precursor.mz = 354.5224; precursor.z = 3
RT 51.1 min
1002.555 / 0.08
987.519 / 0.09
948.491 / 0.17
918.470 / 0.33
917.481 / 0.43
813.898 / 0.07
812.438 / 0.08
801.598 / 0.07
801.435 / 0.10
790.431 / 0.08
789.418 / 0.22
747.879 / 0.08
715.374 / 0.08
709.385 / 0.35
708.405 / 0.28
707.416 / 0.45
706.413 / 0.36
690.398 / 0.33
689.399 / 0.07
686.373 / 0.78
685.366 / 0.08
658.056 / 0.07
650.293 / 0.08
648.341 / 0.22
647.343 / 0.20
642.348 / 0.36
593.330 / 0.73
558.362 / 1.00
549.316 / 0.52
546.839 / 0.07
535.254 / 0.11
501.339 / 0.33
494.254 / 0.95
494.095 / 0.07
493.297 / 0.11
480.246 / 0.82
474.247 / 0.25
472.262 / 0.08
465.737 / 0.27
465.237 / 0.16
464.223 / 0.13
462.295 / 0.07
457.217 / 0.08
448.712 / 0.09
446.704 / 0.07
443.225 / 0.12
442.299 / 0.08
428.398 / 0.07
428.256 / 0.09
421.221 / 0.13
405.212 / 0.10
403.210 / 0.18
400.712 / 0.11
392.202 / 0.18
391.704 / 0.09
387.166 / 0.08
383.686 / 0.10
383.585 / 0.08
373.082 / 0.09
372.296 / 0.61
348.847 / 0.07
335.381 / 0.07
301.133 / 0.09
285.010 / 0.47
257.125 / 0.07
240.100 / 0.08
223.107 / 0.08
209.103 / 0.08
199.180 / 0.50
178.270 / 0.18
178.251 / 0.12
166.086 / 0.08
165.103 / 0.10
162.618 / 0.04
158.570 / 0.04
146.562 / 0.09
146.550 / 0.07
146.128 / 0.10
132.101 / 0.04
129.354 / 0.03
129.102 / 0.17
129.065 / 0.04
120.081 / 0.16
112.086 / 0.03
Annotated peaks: 132.10 y(1)+ +L, 642.35 z(5)+, 789.42 z(6)+ +F, 917.48 z(7)+ +Q, 257.13 b(2)+ +QQ, 392.20 b(6)++, 465.74 b(7)++ +F, 421.22 c(3)+ +QQF, 549.32 c(4)+ +K, 686.37 c(5)+ +H, 400.71 c(6)++ +N, 474.25 c(7)++ +F, 790.43 z(6)+H+, 240.10 b(2)-NH3+, 387.17 b(3)-NH3+, 383.69 b(6)-NH3++, 457.22 b(7)-NH3++, 685.37 c(5)-H+, 348.85 precursor-NH3+++, 120.08 imm. F
Possible peptides:
  QQFKHNFL (0.99)
Modified residues: none
Chemical formula: C50H72N14O12
Monoisotopic mass: 1060.5454 Da
Mass error: -0.0 ppm
Intensity explained: 25%
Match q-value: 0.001
Protein: Microtubule cross-linking factor 2 (MTCL2, O94964)
Location: 903-910
Neutral mass: 1060.545 Da

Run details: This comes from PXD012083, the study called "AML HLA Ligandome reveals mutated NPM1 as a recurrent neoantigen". The sample analysed here came from Homo sapiens. Cell lysis, HLA class I capture with W6/32 or HLA-DR capture with L243 on Protein A Sepharose, acetic acid elution, MWCO filtration, C18 StageTip desalting; nanoLC-MS/MS on in-house C18 columns, Orbitrap Elite (patients) or Fusion Lumos (cell lines). Prep note: protease digestion skipped. The spectra were recorded with EThcD fragmentation.